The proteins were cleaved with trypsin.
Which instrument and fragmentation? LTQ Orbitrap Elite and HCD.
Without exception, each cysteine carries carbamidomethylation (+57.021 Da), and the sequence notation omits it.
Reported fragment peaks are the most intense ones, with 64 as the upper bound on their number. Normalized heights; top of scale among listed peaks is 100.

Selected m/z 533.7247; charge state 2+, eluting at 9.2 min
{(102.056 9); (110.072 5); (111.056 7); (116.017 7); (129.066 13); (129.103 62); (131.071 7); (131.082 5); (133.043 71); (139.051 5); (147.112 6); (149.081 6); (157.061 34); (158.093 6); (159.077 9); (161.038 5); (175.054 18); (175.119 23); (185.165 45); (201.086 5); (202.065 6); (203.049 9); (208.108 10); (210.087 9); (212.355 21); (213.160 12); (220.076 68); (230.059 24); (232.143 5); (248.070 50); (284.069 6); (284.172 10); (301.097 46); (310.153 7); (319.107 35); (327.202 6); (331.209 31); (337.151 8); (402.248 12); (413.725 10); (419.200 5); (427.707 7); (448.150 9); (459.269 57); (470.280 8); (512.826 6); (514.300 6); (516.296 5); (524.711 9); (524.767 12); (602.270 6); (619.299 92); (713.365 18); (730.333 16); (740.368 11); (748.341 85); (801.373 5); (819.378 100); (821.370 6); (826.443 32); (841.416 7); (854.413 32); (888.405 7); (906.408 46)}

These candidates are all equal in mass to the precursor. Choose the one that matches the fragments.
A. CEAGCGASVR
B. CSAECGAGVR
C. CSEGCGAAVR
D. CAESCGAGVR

B. Count of matched b and y ions: 2 for A, 12 for B, 4 for C and 8 for D.

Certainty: confident, 99%
Fragment annotation: 819.378 = y8, 619.299 = y6, 748.341 = y7, 133.043 = a1, 220.076 = a2, 459.269 = y5, 248.070 = b2, 906.408 = y9, 301.097 = b3-H2O, 319.107 = b3, 331.209 = y3, 230.059 = b2-H2O, 175.119 = y1, 730.333 = y7-H2O, 129.066 = internal GA, 402.248 = y4, 102.056 = imm. E, 448.150 = b4, 159.077 = internal SA, 310.153 = y6++, 888.405 = y9-H2O, 602.270 = y6-NH3, 158.093 = y1-NH3, 801.373 = y8-H2O, 131.082 = internal SA-CO, 201.086 = internal AE